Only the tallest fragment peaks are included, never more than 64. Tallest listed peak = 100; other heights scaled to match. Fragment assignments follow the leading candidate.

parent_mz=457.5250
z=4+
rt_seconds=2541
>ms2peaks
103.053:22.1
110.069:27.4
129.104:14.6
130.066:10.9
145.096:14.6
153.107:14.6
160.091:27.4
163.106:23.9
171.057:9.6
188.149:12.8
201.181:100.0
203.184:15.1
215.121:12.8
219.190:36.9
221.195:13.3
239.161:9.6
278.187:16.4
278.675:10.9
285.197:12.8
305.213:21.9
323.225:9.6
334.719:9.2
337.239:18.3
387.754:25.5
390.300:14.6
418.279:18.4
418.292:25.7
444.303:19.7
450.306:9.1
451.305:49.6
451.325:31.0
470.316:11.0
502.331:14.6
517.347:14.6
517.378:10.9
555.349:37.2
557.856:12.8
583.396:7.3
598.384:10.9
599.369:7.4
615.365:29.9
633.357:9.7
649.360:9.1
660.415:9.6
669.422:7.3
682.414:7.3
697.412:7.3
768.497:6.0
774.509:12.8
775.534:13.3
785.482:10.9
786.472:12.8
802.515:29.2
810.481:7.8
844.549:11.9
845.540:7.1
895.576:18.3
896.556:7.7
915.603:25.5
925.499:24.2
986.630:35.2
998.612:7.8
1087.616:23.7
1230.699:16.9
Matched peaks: y1 +K(itraq8) at 451.325, y2 +F at 598.384, b1 +(itraq8)-L at 418.292, b2 +V at 517.378, b3++ +R at 337.239, b4 +E at 802.515, b5 +I at 915.603, b6 +A at 986.630, b7++ +Q at 557.856, b8++ +D at 615.365, b4-NH3 at 785.482, a1 at 390.300, cleaved tag at 305.213
Possible identities:
#1 (itraq8)-LVREIAQDFK(itraq8) (firm, 99%)
Modified residues: an iTRAQ 8-plex tag on the N-terminus and an iTRAQ 8-plex tag on K10; Precursor mass error: -9.1 ppm; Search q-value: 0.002; Measured neutral mass: 1826.071 Da; Residues whose order the peaks leave open: none

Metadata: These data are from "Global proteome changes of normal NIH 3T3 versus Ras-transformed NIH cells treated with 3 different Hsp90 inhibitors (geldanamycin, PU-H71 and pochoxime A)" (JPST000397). This sample is of Mus musculus origin. The sample: material: cultured fibroblast cells; time: 24 h treatment; medium: DMEM with 10% fetal bovine serum; mixed in run: normal NIH-3T3 and Ras-transformed NIH-3T3 cells treated with vehicle (DMSO), geldanamycin, PU-H71 or pochoxime A. Cleavage enzyme: trypsin. MS/MS acquired on TripleTOF 5600.